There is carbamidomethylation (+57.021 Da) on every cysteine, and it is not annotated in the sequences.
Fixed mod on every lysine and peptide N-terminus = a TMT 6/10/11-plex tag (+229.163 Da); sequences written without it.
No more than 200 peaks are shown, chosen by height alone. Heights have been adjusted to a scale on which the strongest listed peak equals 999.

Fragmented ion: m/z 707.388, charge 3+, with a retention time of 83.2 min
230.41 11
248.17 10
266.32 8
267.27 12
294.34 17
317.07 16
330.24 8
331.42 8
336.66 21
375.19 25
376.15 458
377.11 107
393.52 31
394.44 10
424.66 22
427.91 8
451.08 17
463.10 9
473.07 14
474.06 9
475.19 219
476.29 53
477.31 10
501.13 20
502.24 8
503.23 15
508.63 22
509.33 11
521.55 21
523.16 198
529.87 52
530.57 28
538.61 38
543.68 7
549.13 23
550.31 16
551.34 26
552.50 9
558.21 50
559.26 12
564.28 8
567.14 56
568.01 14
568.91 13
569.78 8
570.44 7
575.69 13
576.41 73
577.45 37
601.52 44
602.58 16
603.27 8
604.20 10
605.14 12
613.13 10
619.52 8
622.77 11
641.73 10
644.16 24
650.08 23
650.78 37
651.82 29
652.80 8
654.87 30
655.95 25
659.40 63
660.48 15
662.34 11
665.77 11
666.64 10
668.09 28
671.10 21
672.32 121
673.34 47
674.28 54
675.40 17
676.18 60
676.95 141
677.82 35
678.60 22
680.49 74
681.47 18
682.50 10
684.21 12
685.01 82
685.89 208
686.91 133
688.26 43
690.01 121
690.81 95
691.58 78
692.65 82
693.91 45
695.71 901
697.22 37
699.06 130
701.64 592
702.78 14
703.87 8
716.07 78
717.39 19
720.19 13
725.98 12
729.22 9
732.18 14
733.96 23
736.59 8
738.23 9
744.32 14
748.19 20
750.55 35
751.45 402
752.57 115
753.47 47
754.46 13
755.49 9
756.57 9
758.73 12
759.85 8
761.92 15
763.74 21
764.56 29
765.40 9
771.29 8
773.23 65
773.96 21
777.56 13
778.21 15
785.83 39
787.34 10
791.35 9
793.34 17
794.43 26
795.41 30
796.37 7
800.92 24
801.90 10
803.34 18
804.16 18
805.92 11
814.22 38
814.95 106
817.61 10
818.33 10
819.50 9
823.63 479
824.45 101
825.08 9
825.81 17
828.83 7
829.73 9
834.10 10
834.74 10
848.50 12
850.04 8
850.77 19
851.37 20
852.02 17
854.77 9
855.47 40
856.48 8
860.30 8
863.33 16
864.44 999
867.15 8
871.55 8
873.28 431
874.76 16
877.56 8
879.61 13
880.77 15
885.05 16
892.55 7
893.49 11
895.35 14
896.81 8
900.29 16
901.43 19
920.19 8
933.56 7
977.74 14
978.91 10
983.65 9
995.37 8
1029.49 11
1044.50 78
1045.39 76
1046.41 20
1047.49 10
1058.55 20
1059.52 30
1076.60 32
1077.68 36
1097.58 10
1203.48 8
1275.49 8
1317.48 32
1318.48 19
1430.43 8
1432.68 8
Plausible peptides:
* LCTM[Oxidation]PPVGTDLNTVK: 0.99
Mods: oxidation on M4
Molecular formula: C86[13C]8H160N20[15N]2O28S2
Monoisotopic mass: 2119.1423 Da
Share of listed intensity explained: 36%
Backbone bonds with an ion: 6 of 14
Neutral mass: 2119.142 Da
Residues whose order the peaks leave open: L1-M4, P5-V7, T9-D10, L11-T13
Assignments:
376.15 → y1
377.11 → y1 isotope
475.19 → y2 or a2
523.16 → b7²⁺
551.34 → b8²⁺
659.40 → b10²⁺
672.32 → y4-H2O
685.89 → y11²⁺
701.64 → precursor-H2O³⁺
751.45 → b4
752.57 → b4 isotope
823.63 → b13²⁺
873.28 → b14²⁺
1044.50 → b7
1076.60 → y8
1317.48 → b10
1318.48 → b10 isotope

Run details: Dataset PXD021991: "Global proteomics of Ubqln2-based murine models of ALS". Species in the dataset: Homo sapiens and Mus musculus. The sample: material: hippocampus; tmt channels: Ubqln2 knockout and wild type littermates mixed; method: TMT10-plex SPS-MS3, Orbitrap Fusion; fraction: 1. Proteins were proteolysed with trypsin. The experiment used CID for fragmentation. Fragment tolerance: 0.5 m/z.